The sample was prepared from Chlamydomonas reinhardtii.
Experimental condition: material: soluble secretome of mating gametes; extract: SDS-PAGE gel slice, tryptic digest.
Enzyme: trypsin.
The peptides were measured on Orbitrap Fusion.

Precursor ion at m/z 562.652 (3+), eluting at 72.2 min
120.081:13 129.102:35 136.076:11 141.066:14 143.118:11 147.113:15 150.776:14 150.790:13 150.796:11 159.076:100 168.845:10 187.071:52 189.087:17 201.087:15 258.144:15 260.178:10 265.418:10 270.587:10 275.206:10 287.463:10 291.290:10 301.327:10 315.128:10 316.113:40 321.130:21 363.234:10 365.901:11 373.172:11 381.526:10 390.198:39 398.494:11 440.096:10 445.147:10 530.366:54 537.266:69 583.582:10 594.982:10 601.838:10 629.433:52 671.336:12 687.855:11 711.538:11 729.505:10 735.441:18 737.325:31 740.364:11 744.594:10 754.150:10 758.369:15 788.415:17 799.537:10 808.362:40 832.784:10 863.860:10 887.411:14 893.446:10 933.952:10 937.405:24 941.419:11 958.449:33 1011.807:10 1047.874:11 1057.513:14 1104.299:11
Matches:
* DTGLKNEEAVVAALKK 0.99
PTMs: none; Calculated mass: 1684.9359 Da; Matched intensity: 28%; Protein match: cGMP-dependent protein kinase (CPKG1, Q695H0); Location: 536-551; Neutral mass: 1684.934 Da; Order taken from the database: D1-T2, G3-K5, N6-E7, A12-L14
Assignments:
y(1)-H2O+ 129.10
y(1)+ 147.11
a(2)+ 189.09
b(5)++ 258.14
y(2)+ 275.21
y(5)+ 530.37
y(6)+ 629.43
y(14)++ 735.44
b(7)-H2O+ 740.36
b(7)+ 758.37
y(8)+ 799.54
b(8)+ 887.41
b(9)-NH3+ 941.42
b(9)+ 958.45
b(10)+ 1057.51